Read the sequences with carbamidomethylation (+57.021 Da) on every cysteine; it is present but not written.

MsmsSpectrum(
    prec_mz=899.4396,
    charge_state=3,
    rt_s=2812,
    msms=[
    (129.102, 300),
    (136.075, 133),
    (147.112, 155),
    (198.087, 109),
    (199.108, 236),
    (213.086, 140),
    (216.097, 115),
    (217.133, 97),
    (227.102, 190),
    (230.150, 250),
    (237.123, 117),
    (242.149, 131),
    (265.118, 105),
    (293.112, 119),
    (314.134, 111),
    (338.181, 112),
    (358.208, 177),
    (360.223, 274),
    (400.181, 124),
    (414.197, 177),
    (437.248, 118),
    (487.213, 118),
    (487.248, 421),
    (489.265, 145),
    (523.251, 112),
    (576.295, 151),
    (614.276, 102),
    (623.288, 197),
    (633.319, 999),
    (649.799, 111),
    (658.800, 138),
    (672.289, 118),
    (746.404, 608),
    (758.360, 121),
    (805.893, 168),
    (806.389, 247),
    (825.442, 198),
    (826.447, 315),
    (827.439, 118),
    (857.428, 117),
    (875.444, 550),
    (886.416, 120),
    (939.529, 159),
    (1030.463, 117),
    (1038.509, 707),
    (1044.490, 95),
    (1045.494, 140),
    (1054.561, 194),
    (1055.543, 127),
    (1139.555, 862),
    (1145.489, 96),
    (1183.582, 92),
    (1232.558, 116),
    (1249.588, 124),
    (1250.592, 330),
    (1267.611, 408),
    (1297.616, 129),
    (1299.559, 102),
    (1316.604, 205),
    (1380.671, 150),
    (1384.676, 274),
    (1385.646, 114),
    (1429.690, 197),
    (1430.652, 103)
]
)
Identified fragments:
129.102,y1-H2O
136.075,immonium Y
147.112,y1
198.087,SQ-H2O internal
199.108,EP-CO internal
216.097,SQ internal
227.102,EP internal
230.150,b2
237.123,TY-CO internal
242.149,LQ internal
265.118,TY internal
293.112,YE internal
314.134,EPS internal
358.208,b3
360.223,y3
400.181,PSSQ internal
487.248,b4
489.265,y4
576.295,y5
614.276,b12-H2O(2+)
623.288,b12(2+)
633.319,y6
649.799,b13-H2O(2+)
658.800,b13(2+)
746.404,y7
758.360,b7
857.428,y8-H2O
875.444,y8
886.416,b8
1038.509,y9
1139.555,y10
1250.592,y11-NH3
1267.611,y11
1316.604,b13
1429.690,b14
First choice: TKQEPSSQGSQSALQTYELGSENVK
Certainty: very high, 99%
Close rivals: none
Mods: none; Elemental formula: C112H182N32O45; Monoisotopic mass: 2695.2937 Da; Mass error: +1.2 ppm; Intensity explained: 69%; Source protein: Transmembrane protein 154 (TMEM154, Q6P9G4); Protein's organism: Homo sapiens

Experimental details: Origin (species): Homo sapiens. A draft map of the human proteome built by deep proteomic profiling of 30 histologically normal human samples: 17 adult tissues, 7 fetal tissues and 6 purified primary blood cell types. Each sample was fractionated at protein level (SDS-PAGE gel) or peptide level (basic reversed-phase), and each fraction was analysed by high-resolution LC-MS/MS on two Orbitrap instruments. Conditions of this sample: clinical group: histologically normal; time: adult; material: B cells; extract: basic reversed-phase peptide fractionation; method: basic reversed-phase fractionation, LTQ Orbitrap Elite; fraction: 22. Protease used: trypsin. Dissociation method: HCD.